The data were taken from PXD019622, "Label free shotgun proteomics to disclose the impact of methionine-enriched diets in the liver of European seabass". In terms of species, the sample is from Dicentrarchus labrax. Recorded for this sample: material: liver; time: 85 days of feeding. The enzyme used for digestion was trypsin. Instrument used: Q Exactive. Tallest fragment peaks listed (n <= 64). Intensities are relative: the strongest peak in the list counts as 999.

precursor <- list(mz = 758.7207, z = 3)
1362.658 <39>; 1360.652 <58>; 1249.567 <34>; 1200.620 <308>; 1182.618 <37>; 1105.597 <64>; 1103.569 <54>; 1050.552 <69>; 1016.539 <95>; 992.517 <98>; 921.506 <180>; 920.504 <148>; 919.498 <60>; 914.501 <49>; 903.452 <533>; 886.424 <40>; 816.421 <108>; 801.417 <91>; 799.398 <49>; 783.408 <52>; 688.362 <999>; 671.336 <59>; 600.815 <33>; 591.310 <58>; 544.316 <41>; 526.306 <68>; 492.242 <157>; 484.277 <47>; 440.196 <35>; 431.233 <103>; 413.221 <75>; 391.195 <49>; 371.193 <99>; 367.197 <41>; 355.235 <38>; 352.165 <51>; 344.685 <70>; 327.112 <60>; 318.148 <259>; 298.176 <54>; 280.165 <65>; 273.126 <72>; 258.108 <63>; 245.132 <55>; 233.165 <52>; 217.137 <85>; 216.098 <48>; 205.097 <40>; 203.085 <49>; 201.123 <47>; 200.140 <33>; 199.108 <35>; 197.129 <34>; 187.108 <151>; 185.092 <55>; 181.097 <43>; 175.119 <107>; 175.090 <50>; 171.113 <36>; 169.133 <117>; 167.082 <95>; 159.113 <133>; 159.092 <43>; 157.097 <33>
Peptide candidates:
  SVMLLQELC(cam)PSISQPVTSER	0.99
Mods: carbamidomethylation on C9
Molecular formula: C96H164N26O33S2
Theoretical neutral mass: 2273.1396 Da
Backbone bonds with an ion: 16 of 19
Precursor neutral mass: 2273.140 Da
Residues the ladder does not order: S1-V2, Q6-E7, S18-E19
Fragment assignments: 157.097 [internal PS-28] | 159.113 [a2] | 167.082 [internal PS-18] | 169.133 [internal PV-28] | 175.119 [y1] | 185.092 [internal PS] | 187.108 [b2] | 197.129 [internal PV] | 201.123 [internal SI] | 216.098 [internal SQ] | 217.137 [internal ML-28] | 245.132 [internal ML] | 258.108 [internal QE] | 280.165 [internal PSI-18] | 298.176 [internal PSI] | 318.148 [b3] | 344.685 [y6^2+] | 355.235 [internal LLQ] | 371.193 [internal LQE] | 391.195 [y3] | 413.221 [b4-18] | 431.233 [b4] | 484.277 [internal LLQE] | 492.242 [y4] | 526.306 [b5-18] | 544.316 [b5] | 591.310 [y5] | 600.815 [y11^2+] | 671.336 [y6-17] | 688.362 [y6] | 783.408 [b7-18] | 799.398 [y7-17] | 801.417 [b7] | 816.421 [y7] | 886.424 [y8-17] | 903.452 [y8] | 914.501 [b8] | 1016.539 [y9] | 1103.569 [y10] | 1182.618 [y11-18] | 1200.620 [y11] | 1360.652 [y12]